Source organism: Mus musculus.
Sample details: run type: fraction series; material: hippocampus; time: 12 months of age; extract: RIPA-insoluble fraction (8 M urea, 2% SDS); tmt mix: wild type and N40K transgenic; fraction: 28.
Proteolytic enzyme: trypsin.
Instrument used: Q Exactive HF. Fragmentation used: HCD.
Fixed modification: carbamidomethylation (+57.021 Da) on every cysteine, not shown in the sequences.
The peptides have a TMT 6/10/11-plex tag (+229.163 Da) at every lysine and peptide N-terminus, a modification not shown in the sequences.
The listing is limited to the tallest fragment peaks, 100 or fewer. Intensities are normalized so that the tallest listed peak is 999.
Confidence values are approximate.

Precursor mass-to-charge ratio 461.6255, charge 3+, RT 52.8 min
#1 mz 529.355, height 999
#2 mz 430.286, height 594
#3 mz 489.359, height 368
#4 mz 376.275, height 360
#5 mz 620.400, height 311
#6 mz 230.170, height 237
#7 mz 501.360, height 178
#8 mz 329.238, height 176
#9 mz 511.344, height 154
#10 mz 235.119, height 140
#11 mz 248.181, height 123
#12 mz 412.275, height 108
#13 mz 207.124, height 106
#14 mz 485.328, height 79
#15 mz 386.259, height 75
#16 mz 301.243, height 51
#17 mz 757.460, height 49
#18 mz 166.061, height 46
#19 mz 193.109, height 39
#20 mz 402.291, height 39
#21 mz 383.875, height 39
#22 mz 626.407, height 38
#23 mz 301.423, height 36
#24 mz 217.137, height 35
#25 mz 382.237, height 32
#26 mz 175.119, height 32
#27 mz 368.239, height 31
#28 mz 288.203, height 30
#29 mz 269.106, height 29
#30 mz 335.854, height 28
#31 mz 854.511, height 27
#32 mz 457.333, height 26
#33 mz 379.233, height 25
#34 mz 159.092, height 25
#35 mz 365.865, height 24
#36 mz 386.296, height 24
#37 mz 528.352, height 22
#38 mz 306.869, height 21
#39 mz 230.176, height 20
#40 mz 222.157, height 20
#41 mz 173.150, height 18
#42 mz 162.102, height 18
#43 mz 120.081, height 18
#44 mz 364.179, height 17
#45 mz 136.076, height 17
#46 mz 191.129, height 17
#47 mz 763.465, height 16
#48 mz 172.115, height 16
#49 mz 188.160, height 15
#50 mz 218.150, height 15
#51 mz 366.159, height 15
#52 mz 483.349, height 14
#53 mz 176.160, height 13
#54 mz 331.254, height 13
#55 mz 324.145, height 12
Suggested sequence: VTVPHMIK, probability 99%
Formula: C58[13C]8H113N13[15N]2O14S | Theoretical neutral mass: 1381.8521 Da | Bonds covered: 7 of 7 | From protein: Ras-specific guanine nucleotide-releasing factor 2 (Rasgrf2, P70392) | Residues: 606-613
Interpreted peaks: 207.124: internal PH-CO; 230.170: whole tag; 235.119: internal PH; 269.106: internal HM; 301.243: a1; 329.238: b1; 366.159: internal PHM; 376.275: y1; 379.233: y4^2+; 382.237: b5^2+; 402.291: a2; 412.275: b2-H2O; 430.286: b2; 489.359: y2; 501.360: a3; 511.344: b3-H2O; 529.355: b3; 620.400: y3; 626.407: b4; 757.460: y4; 763.465: b5; 854.511: y5